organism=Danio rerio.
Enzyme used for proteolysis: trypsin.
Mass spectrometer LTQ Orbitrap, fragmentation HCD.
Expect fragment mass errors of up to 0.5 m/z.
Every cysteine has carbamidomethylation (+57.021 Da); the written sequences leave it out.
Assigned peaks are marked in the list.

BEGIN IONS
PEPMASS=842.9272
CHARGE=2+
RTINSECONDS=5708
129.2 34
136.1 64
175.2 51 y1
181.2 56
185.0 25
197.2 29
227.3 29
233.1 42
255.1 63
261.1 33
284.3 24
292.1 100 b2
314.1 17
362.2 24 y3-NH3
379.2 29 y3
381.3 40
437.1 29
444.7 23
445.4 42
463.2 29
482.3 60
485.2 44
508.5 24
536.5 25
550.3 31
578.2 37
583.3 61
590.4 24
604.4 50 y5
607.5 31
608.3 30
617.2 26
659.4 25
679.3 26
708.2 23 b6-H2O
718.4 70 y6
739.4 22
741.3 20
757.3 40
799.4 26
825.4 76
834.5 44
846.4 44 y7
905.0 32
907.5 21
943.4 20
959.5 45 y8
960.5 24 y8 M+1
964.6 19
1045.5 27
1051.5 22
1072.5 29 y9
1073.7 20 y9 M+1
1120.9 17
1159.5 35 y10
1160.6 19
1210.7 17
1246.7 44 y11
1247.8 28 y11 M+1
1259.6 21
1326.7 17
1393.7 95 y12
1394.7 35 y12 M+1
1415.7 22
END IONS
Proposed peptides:
#1 YQFSSLLQNPQGFR: 99%
Mods: none; Elemental formula: C77H113N21O22; Intensity explained: 33%; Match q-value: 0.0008; Source protein: Inactive dipeptidyl peptidase 10 isoform X2 (dpp10, A0AC58GIC8); Residues: 701-714; Organism: Danio rerio